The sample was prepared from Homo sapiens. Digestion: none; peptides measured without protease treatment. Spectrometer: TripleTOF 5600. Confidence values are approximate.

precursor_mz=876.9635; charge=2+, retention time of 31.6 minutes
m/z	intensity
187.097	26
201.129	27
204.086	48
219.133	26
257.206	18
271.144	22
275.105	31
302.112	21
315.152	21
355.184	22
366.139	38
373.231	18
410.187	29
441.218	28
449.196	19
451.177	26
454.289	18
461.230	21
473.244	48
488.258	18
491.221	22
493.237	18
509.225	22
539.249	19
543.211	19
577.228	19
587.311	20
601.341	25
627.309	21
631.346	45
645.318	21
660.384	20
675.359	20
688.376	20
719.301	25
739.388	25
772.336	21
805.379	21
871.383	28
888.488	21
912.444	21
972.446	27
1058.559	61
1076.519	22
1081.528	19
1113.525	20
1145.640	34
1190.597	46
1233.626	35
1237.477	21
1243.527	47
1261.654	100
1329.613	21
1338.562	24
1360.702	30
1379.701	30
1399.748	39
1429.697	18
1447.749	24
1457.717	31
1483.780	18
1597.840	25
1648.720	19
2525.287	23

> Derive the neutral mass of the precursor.
Applying (m/z − 1.00728) × 2 yields 1751.912 Da.

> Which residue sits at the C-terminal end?
Threonine, symbol T.

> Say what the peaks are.
y_2 +VT (219.133), b_3 +KPF (373.231), b_4 +D (488.258), b_5 +L (601.341), b_6 +S (688.376), b_8 +SL (888.488), b_11 +TSN (1190.597), b_12 +A (1261.654), b_12++ (631.346), b_13 +V (1360.702), b_14 +S (1447.749), y_2-H2O (201.129), b_10-H2O (1058.559), b_11-NH3++ (587.311), b_14-H2O (1429.697), a_6 (660.384), internal-PFDL (473.244)

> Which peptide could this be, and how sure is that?
KPFDLSSLTSNAVSSVT, 0.99

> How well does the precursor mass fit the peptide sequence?
The expected m/z is 876.9543, making the error +10.4 ppm.

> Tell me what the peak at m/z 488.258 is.
m/z 488.258 is identified as b_4, representing the first 4 residues (KPFD), charge 1+.

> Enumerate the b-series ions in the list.
b3, b4, b5, b6, b8, b11, b12, b13 and b14.